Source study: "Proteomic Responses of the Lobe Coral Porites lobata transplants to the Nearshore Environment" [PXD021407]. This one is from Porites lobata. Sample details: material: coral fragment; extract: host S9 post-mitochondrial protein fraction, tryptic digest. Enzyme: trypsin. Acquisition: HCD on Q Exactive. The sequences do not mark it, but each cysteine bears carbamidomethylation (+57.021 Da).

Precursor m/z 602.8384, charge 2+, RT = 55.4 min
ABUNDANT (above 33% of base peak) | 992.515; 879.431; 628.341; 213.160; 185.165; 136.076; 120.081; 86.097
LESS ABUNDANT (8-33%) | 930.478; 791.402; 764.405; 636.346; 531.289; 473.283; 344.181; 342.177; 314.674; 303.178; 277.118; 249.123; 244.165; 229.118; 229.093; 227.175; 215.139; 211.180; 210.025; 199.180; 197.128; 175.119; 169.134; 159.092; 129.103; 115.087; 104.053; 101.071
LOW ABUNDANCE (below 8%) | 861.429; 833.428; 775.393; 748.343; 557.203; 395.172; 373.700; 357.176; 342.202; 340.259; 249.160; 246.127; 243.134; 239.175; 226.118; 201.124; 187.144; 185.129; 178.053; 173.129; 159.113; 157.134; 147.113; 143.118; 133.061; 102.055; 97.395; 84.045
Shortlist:
1. VLLDQYGIGAR - 0.99
Modified residues: none | Molecular formula: C54H89N15O16 | Monoisotopic mass: 1203.6612 Da | Precursor mass error: +0.9 ppm | Explained intensity: 59% | Cleavages seen: 7 of 10 | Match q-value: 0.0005 | Stretches of unproven order: V1-L2, G7-I8, G9-A10
Annotated peaks: y1 175.119 | y3 303.178 | y5 473.283 | y6 636.346 | y7 764.405 | y8 879.431 | y9 992.515 | b2 213.160 | y8-H2O 861.429 | a2 185.165 | int LL-CO 199.180 | int LD-CO 201.124 | int LL 227.175 | int LD 229.118 | int LLD 342.202 | int LDQ 357.176 | immonium Q-NH3 84.045 | immonium L/I 86.097 | immonium Q 101.071 | immonium Y 136.076